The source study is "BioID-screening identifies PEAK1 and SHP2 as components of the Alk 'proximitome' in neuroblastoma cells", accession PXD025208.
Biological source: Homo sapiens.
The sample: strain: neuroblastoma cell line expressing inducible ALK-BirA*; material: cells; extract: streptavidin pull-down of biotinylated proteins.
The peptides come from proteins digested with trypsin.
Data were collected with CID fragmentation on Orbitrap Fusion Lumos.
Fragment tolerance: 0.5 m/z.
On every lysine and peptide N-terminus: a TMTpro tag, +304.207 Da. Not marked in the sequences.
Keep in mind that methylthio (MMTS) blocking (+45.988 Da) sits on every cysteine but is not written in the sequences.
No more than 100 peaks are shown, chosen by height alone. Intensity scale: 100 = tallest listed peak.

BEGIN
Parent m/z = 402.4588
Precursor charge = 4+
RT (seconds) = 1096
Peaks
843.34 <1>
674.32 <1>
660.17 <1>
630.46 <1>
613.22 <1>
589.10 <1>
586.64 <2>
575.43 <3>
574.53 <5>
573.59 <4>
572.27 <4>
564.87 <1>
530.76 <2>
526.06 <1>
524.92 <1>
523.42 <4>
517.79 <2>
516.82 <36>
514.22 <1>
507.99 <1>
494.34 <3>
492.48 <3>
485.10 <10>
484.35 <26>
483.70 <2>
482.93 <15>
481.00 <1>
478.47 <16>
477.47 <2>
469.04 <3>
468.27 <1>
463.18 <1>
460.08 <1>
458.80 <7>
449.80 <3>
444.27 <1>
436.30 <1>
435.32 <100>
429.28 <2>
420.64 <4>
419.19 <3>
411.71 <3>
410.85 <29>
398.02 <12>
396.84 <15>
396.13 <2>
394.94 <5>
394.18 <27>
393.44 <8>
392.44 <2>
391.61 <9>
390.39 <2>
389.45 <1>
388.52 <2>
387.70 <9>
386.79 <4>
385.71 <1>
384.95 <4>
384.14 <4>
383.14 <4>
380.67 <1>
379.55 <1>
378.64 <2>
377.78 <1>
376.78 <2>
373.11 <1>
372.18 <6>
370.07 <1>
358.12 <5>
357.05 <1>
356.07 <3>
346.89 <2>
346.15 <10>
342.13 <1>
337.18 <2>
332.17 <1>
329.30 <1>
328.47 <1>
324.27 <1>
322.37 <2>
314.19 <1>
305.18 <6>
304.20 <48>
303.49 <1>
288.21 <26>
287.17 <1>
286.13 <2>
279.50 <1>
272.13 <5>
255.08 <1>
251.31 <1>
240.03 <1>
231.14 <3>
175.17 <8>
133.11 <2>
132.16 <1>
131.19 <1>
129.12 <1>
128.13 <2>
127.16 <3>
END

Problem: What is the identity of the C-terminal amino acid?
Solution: R, that is, arginine.

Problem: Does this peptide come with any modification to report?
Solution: Nope.

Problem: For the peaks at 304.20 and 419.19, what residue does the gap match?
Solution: Gap 114.99: aspartate (D), residue mass 115.03.

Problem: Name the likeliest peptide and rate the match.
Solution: RTEEPDRDER (confidence 99%)

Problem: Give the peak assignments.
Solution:
175.17	y1+
286.13	y2-H2O+
288.21	y4++
304.20	y2+
346.15	y5++ or b3++
394.18	y6++
396.84	b7+++
410.85	b4++
419.19	y3+
435.32	b8+++
458.80	y7++
478.47	b9+++
516.82	b6++
523.42	y8++

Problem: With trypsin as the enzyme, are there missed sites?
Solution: The sequence shows 2: after R1 and R7.